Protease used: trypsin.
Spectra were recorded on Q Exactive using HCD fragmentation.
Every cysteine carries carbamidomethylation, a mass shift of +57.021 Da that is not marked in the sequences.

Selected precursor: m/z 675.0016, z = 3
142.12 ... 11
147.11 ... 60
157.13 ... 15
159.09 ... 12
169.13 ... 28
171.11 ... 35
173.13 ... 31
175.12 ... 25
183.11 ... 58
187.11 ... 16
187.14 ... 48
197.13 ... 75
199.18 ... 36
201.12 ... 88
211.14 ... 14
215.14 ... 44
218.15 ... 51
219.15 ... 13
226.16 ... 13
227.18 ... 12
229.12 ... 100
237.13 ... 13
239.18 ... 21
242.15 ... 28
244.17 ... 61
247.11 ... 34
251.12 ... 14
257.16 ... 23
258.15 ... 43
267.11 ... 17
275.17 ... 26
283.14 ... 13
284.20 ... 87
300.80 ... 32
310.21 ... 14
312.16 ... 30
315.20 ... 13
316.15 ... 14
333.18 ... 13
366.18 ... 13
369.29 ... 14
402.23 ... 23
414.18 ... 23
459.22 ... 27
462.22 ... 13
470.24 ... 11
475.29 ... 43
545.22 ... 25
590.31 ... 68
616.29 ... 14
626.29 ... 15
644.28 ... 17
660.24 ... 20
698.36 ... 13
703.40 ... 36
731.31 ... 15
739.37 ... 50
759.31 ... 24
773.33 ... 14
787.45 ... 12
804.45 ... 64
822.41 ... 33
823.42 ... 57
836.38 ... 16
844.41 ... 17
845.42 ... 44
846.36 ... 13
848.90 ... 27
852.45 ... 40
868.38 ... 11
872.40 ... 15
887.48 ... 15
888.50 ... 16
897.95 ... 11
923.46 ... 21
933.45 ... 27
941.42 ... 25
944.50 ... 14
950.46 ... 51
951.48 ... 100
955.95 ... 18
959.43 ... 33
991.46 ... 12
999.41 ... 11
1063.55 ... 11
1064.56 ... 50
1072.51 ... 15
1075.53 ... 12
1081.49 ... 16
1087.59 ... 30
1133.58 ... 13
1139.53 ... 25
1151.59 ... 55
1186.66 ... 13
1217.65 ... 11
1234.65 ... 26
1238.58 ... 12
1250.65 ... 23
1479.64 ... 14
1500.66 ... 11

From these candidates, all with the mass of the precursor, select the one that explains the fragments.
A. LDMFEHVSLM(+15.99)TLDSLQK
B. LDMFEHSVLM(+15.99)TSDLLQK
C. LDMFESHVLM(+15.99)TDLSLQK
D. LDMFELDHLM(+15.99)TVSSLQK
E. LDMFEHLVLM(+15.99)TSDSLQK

Option A. Per candidate, the matched b and y ions number 16 for A, 12 for B, 11 for C, 5 for D and 8 for E.

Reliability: 0.99
Peak identities:
b2 229.12
y8 951.48
a2 201.12
y5 590.31
y7 804.45
y1 147.11
y14-H2O 2+ 823.42
y10 1151.59
y9 1064.56
y4 475.29
y2-NH3 258.15
y6 703.40
b8 959.43
y10-CH4SO 1087.59
y8-H2O 933.45
y2 275.17
MFEH internal 545.22
b8-H2O 941.42
FEH internal 414.18
y2-H2O 257.16
y11 1250.65
b9 1072.51
y8-CH4SO 887.48
b7 872.40
b6 773.33
LDS internal 316.15
EHV internal 366.18
y11-CH4SO 1186.66
y10-H2O 1133.58
y15 2+ 897.95
Probably mixed in: IGLIQFCLSAPK, charge 2, m/z 673.88; its peaks: b2 171.11, y2 244.17, b3 284.20, y3 315.20, y4 402.23, y7 822.41